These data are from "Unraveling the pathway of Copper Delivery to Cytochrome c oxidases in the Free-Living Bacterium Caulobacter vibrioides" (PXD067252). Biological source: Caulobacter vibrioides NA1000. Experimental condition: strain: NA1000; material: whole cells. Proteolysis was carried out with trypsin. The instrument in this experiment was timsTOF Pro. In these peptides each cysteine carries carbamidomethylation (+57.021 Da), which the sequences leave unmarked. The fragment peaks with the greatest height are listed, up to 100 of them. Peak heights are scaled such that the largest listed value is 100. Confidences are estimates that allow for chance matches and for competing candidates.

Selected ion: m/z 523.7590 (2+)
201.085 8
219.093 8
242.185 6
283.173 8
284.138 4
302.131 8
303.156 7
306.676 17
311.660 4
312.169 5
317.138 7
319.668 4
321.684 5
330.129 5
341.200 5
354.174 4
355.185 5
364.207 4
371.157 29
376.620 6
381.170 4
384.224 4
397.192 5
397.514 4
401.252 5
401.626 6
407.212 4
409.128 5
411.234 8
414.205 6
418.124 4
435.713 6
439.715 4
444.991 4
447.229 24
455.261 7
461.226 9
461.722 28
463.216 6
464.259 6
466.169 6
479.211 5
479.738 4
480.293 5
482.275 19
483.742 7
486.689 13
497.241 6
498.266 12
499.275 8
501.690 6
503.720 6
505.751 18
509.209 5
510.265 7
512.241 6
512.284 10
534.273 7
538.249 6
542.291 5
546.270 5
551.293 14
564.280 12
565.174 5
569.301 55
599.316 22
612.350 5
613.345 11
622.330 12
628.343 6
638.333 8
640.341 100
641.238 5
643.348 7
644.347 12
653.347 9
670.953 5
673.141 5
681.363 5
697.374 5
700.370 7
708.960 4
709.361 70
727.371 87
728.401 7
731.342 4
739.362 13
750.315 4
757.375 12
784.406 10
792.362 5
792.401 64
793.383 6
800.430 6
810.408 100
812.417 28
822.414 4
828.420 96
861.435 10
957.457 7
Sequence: AGGPKASASTEA - almost certain
Modified residues: none
Explained intensity: 49%
Bonds covered: 8 of 11
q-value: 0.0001
Source protein: Large ribosomal subunit protein bL19 (rplS, P58167)
Residues: 120-131
Protein's organism: Caulobacter vibrioides
Ion assignments:
y9 861.435
b5 411.234
b6 +A 482.275
b7 +S 569.301
b8 +A 640.341
b9 +S 727.371
b10 +T 828.420
b11 +E 957.457
y2-H2O 201.085
y3-H2O 302.131
b6-H2O 464.259
b7-H2O 551.293
b8-H2O 622.330
b9-H2O 709.361
b9-H2O++ 355.185
b10-H2O 810.408
a8 612.350
a10 800.430
internal-GPK 283.173
internal-PKAS 384.224
internal-PKASA 455.261
internal-PKASAS 542.291